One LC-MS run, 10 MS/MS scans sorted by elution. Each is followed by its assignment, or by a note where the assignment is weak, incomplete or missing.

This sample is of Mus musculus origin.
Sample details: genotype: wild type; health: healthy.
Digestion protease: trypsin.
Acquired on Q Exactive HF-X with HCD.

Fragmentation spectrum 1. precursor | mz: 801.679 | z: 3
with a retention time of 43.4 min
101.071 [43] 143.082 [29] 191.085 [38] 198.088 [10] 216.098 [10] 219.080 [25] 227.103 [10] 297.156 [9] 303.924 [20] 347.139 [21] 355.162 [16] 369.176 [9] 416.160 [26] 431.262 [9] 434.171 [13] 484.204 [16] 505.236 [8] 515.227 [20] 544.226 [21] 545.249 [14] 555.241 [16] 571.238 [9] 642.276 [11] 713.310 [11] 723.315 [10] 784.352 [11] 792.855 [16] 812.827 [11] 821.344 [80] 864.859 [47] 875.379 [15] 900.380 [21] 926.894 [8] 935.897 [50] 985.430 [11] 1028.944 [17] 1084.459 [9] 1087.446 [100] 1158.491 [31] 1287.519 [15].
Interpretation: SMQSVAASPEQEAPDSQDC[Carbamidomethyl]THK
Posterior probability: 99%
Measured neutral mass: 2402.015 Da
Peak annotations: 545.249 [y4]; 1087.446 [y9]; 544.226 [y9^2]; 1158.491 [y10]; 1287.519 [y11]; 821.344 [y14^2]; 864.859 [y15^2]; 900.380 [y16^2]; 935.897 [y17^2]; 985.430 [y18^2]; 1028.944 [y19^2]; 219.080 [b2]; 347.139 [b3]; 434.171 [b4]; 571.238 [y10-NH3^2]; 812.827 [y14-NH3^2]; 926.894 [y17-H2O^2]; 1084.459 [y20-NH3^2]; 416.160 [b4-H2O]; 515.227 [b5-H2O]; 191.085 [a2]; 143.082 [internal AA]; 198.088 [internal QS-H2O]; 216.098 [internal QS]; 227.103 [internal PE]; 355.162 [internal PEQ]; 484.204 [internal PEQE]; 555.241 [internal PEQEA]; 101.071 [immonium Q]

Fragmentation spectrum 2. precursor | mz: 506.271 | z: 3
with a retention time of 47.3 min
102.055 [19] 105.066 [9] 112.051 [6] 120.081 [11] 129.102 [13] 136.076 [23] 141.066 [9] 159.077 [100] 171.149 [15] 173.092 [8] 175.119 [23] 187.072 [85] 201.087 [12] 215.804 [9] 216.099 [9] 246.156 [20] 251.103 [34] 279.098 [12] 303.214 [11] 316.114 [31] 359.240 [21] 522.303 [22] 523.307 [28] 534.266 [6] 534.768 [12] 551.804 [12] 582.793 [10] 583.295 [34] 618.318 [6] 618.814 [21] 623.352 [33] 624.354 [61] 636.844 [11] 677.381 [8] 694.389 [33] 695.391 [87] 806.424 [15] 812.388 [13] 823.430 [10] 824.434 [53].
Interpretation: SQQAPLAFQAGDKR
Posterior probability: 90%
Measured neutral mass: 1515.791 Da
Peak annotations: 175.119 [y1]; 303.214 [y2]; 551.804 [y10^2]; 216.099 [b2]; 120.081 [immonium F]
Further peaks fit a co-eluting peptide: DAEATYLAR (2+), giving 187.072 [b2]; 246.156 [y2]; 316.114 [b3]; 359.240 [y3]; 522.303 [y4]; 623.352 [y5]; 694.389 [y6]; 823.430 [y7]

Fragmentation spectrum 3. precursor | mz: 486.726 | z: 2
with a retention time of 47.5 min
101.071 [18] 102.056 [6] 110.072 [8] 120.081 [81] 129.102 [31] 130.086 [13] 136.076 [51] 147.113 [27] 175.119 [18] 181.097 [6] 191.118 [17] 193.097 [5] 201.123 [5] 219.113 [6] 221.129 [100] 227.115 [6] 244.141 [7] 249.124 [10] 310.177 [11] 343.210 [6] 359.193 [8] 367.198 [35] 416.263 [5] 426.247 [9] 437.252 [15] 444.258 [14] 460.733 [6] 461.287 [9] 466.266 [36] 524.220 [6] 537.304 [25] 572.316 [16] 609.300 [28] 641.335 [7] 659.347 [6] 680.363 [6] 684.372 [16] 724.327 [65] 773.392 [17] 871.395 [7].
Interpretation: TFDGDVYR
Posterior probability: 99%
Measured neutral mass: 971.437 Da
Peak annotations: 175.119 [y1]; 437.252 [y3]; 609.300 [y5]; 724.327 [y6]; 871.395 [y7]; 249.124 [b2]; 221.129 [a2]; 120.081 [immonium F]; 136.076 [immonium Y]
Further peaks fit a co-eluting peptide: SRVTQSNFAVGYK (3+), giving 147.113 [y1]; 244.141 [b2]; 310.177 [y2]; 343.210 [b3]; 367.198 [y3]; 444.258 [b4]; 466.266 [y4]; 537.304 [y5]; 572.316 [b5]; 659.347 [b6]; 684.372 [y6]; 773.392 [b7]

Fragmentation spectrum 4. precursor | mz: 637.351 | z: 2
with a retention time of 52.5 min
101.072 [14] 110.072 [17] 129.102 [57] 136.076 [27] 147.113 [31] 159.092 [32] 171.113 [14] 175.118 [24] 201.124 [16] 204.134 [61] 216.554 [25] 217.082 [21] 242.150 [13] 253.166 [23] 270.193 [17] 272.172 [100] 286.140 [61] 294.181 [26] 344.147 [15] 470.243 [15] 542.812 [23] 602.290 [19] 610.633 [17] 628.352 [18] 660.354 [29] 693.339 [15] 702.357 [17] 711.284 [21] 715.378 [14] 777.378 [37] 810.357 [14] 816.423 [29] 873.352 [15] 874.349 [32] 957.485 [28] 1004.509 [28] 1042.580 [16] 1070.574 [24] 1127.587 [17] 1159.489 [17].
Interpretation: LRPELC[Carbamidomethyl]STLGK
Posterior probability: 90%
Measured neutral mass: 1272.687 Da
Peak annotations: 147.113 [y1]; 204.134 [y2]; 1004.509 [y9]; 270.193 [b2]; 957.485 [b8]; 1070.574 [b9]; 1127.587 [b10]; 129.102 [y1-H2O]; 253.166 [b2-NH3]; 470.243 [b8-H2O^2]; 628.352 [p-H2O^2]

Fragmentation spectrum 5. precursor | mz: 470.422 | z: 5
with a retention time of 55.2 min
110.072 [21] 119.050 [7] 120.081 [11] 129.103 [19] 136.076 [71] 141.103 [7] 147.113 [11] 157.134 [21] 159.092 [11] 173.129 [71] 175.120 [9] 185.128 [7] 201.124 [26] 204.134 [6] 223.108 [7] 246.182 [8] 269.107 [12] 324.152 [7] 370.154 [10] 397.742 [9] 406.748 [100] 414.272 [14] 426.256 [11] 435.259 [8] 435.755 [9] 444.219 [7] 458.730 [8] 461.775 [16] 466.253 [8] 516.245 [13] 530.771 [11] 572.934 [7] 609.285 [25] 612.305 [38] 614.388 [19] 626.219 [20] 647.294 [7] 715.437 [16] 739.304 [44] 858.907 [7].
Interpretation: YSIMHPGTHVWPHTGPTNC[Carbamidomethyl]R
Posterior probability: 60%
Measured neutral mass: 2347.074 Da
Peak annotations: 175.120 [y1]; 647.294 [y5]; 324.152 [y5^2]; 858.907 [y15^2]; 572.934 [y15^3]; 223.108 [a2]; 110.072 [immonium H]; 136.076 [immonium Y]; 159.092 [immonium W]

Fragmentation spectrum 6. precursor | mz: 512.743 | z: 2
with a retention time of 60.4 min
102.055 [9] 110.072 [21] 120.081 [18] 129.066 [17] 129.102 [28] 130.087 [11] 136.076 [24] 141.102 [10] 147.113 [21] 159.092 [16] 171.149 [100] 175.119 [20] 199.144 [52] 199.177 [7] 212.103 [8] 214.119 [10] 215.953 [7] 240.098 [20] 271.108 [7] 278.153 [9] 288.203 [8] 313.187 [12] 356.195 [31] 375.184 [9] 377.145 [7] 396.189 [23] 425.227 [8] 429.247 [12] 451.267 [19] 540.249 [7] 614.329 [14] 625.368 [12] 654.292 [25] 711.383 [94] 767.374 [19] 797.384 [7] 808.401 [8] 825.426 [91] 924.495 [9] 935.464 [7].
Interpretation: QNIFDEMK
Posterior probability: 90%
Measured neutral mass: 1023.471 Da
Peak annotations: 147.113 [y1]; 278.153 [y2]; 356.195 [b3]; 129.102 [y1-H2O]; 130.087 [y1-NH3]; 102.055 [immonium E]; 120.081 [immonium F]
Further peaks fit a co-eluting peptide: VVNPYYLR (2+), giving 175.119 [y1]; 199.144 [b2]; 288.203 [y2]; 313.187 [b3]; 451.267 [y3]; 614.329 [y4]; 711.383 [y5]; 825.426 [y6]; 924.495 [y7]

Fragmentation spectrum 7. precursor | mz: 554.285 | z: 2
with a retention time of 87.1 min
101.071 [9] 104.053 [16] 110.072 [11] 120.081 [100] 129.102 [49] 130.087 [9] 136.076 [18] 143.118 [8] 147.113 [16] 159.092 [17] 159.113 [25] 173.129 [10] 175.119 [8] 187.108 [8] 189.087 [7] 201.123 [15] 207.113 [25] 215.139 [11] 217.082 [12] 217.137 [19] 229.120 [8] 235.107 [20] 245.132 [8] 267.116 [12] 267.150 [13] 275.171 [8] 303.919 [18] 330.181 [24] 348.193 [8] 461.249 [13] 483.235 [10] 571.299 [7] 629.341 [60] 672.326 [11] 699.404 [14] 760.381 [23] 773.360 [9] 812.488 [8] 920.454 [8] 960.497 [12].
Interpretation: FSIMPAWQK
Posterior probability: 99%
Measured neutral mass: 1106.555 Da
Peak annotations: 147.113 [y1]; 275.171 [y2]; 461.249 [y3]; 629.341 [y5]; 760.381 [y6]; 960.497 [y8]; 235.107 [b2]; 348.193 [b3]; 129.102 [y1-H2O]; 130.087 [y1-NH3]; 330.181 [b3-H2O]; 207.113 [a2]; 173.129 [internal SI-CO]; 201.123 [internal SI]; 217.137 [internal IM-CO]; 245.132 [internal IM]; 483.235 [internal PAWQ]; 101.071 [immonium Q]; 104.053 [immonium M]; 120.081 [immonium F]; 159.092 [immonium W]

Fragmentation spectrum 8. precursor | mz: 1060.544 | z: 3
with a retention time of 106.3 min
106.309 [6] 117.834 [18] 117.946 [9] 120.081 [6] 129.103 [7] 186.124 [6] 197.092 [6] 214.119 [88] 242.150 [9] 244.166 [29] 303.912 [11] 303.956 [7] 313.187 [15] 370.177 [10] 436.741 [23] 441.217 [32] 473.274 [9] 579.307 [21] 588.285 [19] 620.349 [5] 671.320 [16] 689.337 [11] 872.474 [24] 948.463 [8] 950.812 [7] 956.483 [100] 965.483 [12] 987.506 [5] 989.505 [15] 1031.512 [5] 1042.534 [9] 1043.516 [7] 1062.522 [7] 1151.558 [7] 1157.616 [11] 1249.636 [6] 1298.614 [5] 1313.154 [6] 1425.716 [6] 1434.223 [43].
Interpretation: VNVPGSQAQLKEVWEELDGLDPNRFNPK
Posterior probability: 90%
Measured neutral mass: 3178.610 Da
Peak annotations: 244.166 [y2]; 872.474 [y7]; 436.741 [y7^2]; 987.506 [y8]; 1157.616 [y10]; 579.307 [y10^2]; 1249.636 [y21^2]; 1434.223 [y25^2]; 956.483 [y25^3]; 989.505 [y26^3]; 214.119 [b2]; 313.187 [b3]; 129.103 [y1-H2O]; 1425.716 [y25-NH3^2]; 197.092 [b2-NH3]; 1031.512 [b19-H2O^2]; 186.124 [a2]; 242.150 [internal QL]; 120.081 [immonium F]

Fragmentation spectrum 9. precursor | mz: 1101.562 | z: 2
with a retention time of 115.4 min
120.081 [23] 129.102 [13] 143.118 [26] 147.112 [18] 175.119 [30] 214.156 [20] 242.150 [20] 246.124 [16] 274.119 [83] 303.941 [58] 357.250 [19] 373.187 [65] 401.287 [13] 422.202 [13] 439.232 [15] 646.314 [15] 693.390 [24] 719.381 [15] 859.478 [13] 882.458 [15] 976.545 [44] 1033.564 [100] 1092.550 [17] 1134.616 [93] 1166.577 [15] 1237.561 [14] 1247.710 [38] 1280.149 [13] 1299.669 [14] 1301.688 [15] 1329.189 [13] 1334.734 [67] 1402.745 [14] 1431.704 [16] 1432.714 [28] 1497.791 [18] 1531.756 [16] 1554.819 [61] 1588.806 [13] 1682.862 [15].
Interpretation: SWVFQGYSLTGPSVYELIR
Posterior probability: 99%
Measured neutral mass: 2201.109 Da
Peak annotations: 175.119 [y1]; 401.287 [y3]; 693.390 [y5]; 976.545 [y8]; 1033.564 [y9]; 1134.616 [y10]; 1247.710 [y11]; 1334.734 [y12]; 1497.791 [y13]; 1554.819 [y14]; 1682.862 [y15]; 274.119 [b2]; 373.187 [b3]; 246.124 [a2]; 1092.550 [p-H2O^2]; 120.081 [immonium F]

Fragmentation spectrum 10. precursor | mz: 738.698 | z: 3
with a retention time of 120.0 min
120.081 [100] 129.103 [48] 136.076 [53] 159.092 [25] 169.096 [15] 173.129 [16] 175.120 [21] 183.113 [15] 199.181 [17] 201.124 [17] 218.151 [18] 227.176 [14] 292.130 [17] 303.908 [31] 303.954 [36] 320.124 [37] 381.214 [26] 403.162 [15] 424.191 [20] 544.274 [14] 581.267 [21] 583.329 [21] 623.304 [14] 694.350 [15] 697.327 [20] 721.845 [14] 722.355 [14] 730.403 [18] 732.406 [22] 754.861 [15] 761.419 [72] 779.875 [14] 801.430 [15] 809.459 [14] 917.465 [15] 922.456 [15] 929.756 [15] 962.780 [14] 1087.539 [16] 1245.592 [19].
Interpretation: DGFLM[Oxidation]YLLSADGNAFSLAHR
Posterior probability: 90%
Measured neutral mass: 2213.072 Da
Peak annotations: 175.120 [y1]; 583.329 [y5]; 730.403 [y6]; 801.430 [y7]; 1087.539 [y10]; 544.274 [y10^2]; 1245.592 [y12]; 623.304 [y12^2]; 320.124 [b3]; 292.130 [a3]; 424.191 [internal LM[Oxidation]Y]; 120.081 [immonium F]; 136.076 [immonium Y]